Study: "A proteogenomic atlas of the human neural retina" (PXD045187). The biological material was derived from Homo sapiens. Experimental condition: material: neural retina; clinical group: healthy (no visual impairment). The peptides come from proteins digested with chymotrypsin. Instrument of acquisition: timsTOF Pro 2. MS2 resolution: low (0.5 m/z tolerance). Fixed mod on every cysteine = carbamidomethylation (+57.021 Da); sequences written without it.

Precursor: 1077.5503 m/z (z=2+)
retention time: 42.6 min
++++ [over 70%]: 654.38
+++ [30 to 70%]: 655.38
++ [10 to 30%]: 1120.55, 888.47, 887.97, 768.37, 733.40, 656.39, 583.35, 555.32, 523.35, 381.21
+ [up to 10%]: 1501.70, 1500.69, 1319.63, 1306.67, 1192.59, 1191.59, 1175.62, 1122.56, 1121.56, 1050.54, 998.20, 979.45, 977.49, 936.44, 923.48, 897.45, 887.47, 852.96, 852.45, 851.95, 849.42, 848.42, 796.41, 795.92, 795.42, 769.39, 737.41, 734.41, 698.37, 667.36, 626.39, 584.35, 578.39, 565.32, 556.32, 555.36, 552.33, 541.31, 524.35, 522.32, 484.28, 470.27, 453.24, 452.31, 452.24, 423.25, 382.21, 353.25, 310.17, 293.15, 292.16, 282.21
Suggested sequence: VAMPALAPPEVVMDPALAAQY
Match confidence: 99%
Mods: none | Calculated mass: 2153.0901 Da | Matched intensity: 49% | From protein: GTP-binding nuclear protein Ran (RAN, P62826) | Protein's organism: Homo sapiens | Observed mass: 2153.086 Da
Peak identities:
y2-H2O 292.16
y2-NH3 293.15
y2 310.17
y3 or b4-H2O 381.21
y4 or b5-H2O 452.24
b5 470.27
a6 555.32
b6 583.35
b6 isotope 584.35
a7 626.39
b7 654.38
b7 isotope 655.38
y7 or b8-H2O 733.40
b10 977.49
y9 979.45
b12 1175.62